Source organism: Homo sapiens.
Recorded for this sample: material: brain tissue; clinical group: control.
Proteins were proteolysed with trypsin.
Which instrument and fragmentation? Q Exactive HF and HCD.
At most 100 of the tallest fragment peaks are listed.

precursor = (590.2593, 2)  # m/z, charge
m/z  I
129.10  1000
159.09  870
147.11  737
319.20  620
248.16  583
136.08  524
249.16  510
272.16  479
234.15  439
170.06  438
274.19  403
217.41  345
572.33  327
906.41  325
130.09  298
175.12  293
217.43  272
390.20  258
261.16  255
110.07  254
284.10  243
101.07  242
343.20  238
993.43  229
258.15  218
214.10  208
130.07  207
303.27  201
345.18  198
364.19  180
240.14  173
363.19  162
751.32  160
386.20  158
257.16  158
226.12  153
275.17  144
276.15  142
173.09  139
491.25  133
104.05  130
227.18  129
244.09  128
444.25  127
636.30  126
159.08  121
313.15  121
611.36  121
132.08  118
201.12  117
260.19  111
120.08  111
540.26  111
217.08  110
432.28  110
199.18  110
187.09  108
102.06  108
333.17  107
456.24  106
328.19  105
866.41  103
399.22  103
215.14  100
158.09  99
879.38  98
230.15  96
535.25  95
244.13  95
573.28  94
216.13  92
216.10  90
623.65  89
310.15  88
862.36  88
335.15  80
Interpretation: WNQDTMEQK (near certain, 99%)
PTMs: none; Calculated monoisotopic mass: 1178.5026 Da; Precursor mass error: +1.2 ppm; Intensity explained: 30%; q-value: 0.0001; Taxon: Homo sapiens; Measured neutral mass: 1178.504 Da
Peak assignments: 101.07 (imm(Q)), 102.06 (imm(E)), 104.05 (imm(M)), 129.10 (y1-H2O), 130.09 (y1-NH3), 147.11 (y1), 159.09 (imm(W)), 257.16 (y2-H2O), 258.15 (y2-NH3), 275.17 (y2), 284.10 (b2-NH3), 386.20 (y3-H2O), 535.25 (y4), 636.30 (y5), 751.32 (y6), 862.36 (y7-NH3), 879.38 (y7), 993.43 (y8)